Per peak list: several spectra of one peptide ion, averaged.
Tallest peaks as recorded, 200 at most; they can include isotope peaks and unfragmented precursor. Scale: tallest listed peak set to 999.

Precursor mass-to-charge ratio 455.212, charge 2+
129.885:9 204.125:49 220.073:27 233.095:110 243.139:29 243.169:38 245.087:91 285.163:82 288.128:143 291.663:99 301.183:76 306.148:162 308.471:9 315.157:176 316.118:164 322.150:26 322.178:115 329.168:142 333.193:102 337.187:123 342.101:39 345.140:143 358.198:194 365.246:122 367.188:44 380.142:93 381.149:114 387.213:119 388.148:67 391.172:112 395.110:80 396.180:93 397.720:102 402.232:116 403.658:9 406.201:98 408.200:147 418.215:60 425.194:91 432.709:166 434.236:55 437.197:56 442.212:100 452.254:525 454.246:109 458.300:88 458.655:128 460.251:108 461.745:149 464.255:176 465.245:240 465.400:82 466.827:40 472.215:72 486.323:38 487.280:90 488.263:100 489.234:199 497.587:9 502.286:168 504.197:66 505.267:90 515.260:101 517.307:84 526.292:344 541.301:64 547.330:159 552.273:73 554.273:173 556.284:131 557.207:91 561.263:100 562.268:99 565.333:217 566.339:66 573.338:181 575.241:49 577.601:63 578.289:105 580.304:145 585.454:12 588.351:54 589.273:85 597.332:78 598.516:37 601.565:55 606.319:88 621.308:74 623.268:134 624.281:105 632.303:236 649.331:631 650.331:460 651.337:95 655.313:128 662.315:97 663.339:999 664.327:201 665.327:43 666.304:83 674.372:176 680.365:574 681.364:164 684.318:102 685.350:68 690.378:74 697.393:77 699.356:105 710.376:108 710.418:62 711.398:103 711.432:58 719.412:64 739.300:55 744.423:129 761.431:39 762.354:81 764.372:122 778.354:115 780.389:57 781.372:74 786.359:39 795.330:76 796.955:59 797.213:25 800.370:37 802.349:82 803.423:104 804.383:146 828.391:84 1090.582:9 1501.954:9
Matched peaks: 204.125 y2 +GK | 406.201 y4 +AM | 505.267 y5 +V | 606.319 y6 +T | 663.339 y7 +G | 504.197 b5 | 575.241 b6 +A | 589.273 y6-NH3 | 557.207 b6-H2O
Peptide call: DMGTVAMGK [0.90]
Formula: C36H64N10O13S2; Intensity explained: 10%; Backbone bonds with an ion: 6 of 8

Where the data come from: The biological source of the sample is Zea mays. Tandem mass spectra were obtained by CID.